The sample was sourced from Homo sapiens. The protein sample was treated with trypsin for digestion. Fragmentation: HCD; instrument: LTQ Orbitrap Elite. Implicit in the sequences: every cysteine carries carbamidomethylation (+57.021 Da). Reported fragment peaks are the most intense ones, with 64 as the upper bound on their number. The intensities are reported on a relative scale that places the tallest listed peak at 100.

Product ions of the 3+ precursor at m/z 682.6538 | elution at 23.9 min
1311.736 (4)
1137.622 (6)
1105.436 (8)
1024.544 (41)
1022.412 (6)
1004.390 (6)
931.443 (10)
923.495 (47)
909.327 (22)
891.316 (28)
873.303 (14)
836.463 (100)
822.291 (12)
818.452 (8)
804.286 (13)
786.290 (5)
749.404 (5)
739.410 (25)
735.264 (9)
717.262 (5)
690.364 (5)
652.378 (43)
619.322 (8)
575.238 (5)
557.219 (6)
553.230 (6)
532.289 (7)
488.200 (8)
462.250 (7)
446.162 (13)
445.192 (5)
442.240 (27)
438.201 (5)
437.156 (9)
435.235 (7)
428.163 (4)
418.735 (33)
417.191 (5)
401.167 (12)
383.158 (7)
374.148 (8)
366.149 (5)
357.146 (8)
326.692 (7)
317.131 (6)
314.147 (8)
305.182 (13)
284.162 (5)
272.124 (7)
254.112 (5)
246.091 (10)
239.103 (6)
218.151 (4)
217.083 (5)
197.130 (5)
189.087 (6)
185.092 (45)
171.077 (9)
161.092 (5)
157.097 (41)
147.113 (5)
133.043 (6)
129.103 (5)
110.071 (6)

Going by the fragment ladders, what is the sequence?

The neutral mass of the precursor (m/z 682.6538, 3+) is 2044.940 Da.

y ions read from the C-terminal end; the starting point is water plus a proton (19.018):
y1 147.113: +128.095 = K
y2 218.151: +71.038 = A
y3 305.182: +87.031 = S
y4 442.240: +137.058 = H
y6 652.378: +210.138 = a gap that fits L/I + P (order open)
y7 739.410: +87.032 = S
y8 836.463: +97.053 = P
y9 923.495: +87.032 = S
y10 1024.544: +101.049 = T
y11 1137.622: +113.078 = L/I
Delta mass, final y ion to intact peptide (MH+): 908.32 = a gap that this step does not resolve

b series from the N-terminal end, starting value H+ (1.007):
b2 185.092: +184.085 = a gap that fits P + S (order open)
b3 272.124: +87.032 = S
b4 401.167: +129.043 = E
b5 488.200: +87.033 = S
b6 575.238: +87.038 = S
b7 735.264: +160.026 = C(+57.02)
b8 822.291: +87.027 = S
b9 909.327: +87.036 = S
b10 1022.412: +113.085 = L/I

Putting the steps together: <184.085>SESSCSSLTSPS<210.138>HSAK. This is not a full sequence. Any L could be I.

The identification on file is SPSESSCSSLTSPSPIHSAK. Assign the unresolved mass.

The gap of 184.085 is SP, calculated 184.085.
The gap of 210.138 is PI, calculated 210.137.
The whole peptide comes to 2044.937 Da, against 2044.940 measured.

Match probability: 0.95
Matched peaks:
  836.463 y(8)
  923.495 y(9)
  185.092 b(2)
  652.378 y(6)
  157.097 a(2)
  1024.544 y(10)
  418.735 y(8)(2+)
  891.316 b(9)-18
  442.240 y(4)
  739.410 y(7)
  909.327 b(9)
  305.182 y(3)
  804.286 b(8)-18
  822.291 b(8)
  401.167 b(4)
  931.443 y(18)(2+)
  171.077 int TS-18
  735.264 b(7)
  488.200 b(5)
  818.452 y(8)-18
  1105.436 b(11)-18
  619.322 int PSPIHS
  532.289 int PSPIH
  383.158 b(4)-18
  326.692 y(6)(2+)
  272.124 b(3)
  435.235 int SPIH
  462.250 y(9)(2+)
  1022.412 b(10)
  133.043 C(cam) immonium
  189.087 int TS
  557.219 b(6)-18
  1137.622 y(11)
  110.071 H immonium
  1004.390 b(10)-18
  254.112 b(3)-18
  147.113 y(1)
  161.092 int TS-28
  217.083 int SE
  575.238 b(6)
  129.103 y(1)-18
  218.151 y(2)